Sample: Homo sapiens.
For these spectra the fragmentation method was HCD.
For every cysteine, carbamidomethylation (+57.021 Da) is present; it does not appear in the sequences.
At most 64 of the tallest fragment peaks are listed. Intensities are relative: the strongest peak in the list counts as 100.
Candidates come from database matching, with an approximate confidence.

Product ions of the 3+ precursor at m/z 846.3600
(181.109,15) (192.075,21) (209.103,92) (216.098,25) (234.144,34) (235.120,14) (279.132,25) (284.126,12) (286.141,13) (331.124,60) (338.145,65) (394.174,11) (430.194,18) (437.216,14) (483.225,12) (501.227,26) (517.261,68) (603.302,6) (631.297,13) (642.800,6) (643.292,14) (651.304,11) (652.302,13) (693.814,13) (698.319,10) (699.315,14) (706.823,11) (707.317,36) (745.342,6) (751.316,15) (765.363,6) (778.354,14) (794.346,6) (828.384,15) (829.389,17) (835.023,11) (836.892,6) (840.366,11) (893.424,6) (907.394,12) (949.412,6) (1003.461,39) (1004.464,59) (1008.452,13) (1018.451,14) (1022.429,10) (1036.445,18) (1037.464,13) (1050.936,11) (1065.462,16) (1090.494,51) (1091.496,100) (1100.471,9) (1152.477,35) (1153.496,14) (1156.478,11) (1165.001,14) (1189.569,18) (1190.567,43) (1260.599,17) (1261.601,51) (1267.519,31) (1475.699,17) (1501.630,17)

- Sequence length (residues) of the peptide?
  24 residues.

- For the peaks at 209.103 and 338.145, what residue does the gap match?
  The difference is 129.042, which corresponds to glutamate (E), residue mass 129.043.

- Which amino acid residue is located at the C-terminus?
  Lysine [K].

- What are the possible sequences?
  AHEVGHNFGSPHDSGTECTPGESK
Reliability: confident

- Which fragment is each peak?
  181.109 = a2, 209.103 = b2, 234.144 = y2, 284.126 = int PGE, 286.141 = int EVG, 338.145 = b3, 437.216 = b4, 517.261 = y5, 603.302 = a6, 631.297 = b6, 745.342 = b7, 751.316 = y14²⁺, 778.354 = y7, 840.366 = p-H2O³⁺, 907.394 = y8, 949.412 = b9, 1018.451 = b10-H2O, 1022.429 = y19²⁺, 1036.445 = b10, 1050.936 = y20²⁺, 1065.462 = y10, 1100.471 = y21²⁺, 1152.477 = y11, 1156.478 = y22-NH3²⁺, 1165.001 = y22²⁺, 1267.519 = y12, 1501.630 = y14
Probable second peptide in the scan: SQDVAVSPQQQQCSK, charge 2, m/z 845.40; its peaks: 216.098 = b2, 331.124 = b3, 394.174 = y3, 430.194 = b4, 1003.461 = y8, 1090.494 = y9, 1189.569 = y10, 1260.599 = y11